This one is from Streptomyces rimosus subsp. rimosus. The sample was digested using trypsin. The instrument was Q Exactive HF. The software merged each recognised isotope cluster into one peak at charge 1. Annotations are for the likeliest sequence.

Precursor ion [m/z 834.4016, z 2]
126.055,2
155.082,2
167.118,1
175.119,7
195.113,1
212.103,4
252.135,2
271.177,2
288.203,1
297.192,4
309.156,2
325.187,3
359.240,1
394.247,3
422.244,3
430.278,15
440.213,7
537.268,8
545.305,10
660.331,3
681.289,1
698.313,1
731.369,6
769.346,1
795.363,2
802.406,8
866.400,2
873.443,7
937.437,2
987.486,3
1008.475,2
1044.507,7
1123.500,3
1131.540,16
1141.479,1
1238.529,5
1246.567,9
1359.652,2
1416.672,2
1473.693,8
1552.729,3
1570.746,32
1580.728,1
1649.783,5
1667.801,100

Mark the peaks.
- y1 +R, 175.119
- y2 +L, 288.203
- y3 +A, 359.240
- y4 +A, 430.278
- y5 +D, 545.305
- y6 +D, 660.331
- y7 +A, 731.369
- y8 +A, 802.406
- y9 +A, 873.443
- y10 +N, 987.486
- y11 +G, 1044.507
- y12 +S, 1131.540
- y13 +D, 1246.567
- y14 +L, 1359.652
- y15 +G, 1416.672
- y16 +G, 1473.693
- y17 +P, 1570.746
- b2 +PP, 195.113
- b3 +G, 252.135
- b4 +G, 309.156
- b5 +L, 422.244
- b6 +D, 537.268
- b9 +SGN, 795.363
- b10 +A, 866.400
- b11 +A, 937.437
- b12 +A, 1008.475
- b13 +D, 1123.500
- b14 +D, 1238.529
- y2-NH3, 271.177
- y17-H2O, 1552.729
- a2, 167.118
- a5, 394.247
- p, 1667.801
- int PG, 155.082
- int PGG, 212.103
- int PGGL, 325.187
- int PGGLD, 440.213

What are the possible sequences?
PPGGLDSGNAAADDAALR - high

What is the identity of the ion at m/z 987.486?
m/z 987.486 is labelled y10, which refers to the last 10 residues (NAAADDAALR), charge 1+.

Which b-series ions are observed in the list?
b2, b3, b4, b5, b6, b9, b10, b11, b12, b13 and b14.

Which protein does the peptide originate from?
Catalase (katE, A0ABY3ZCM1), residues 602 to 619.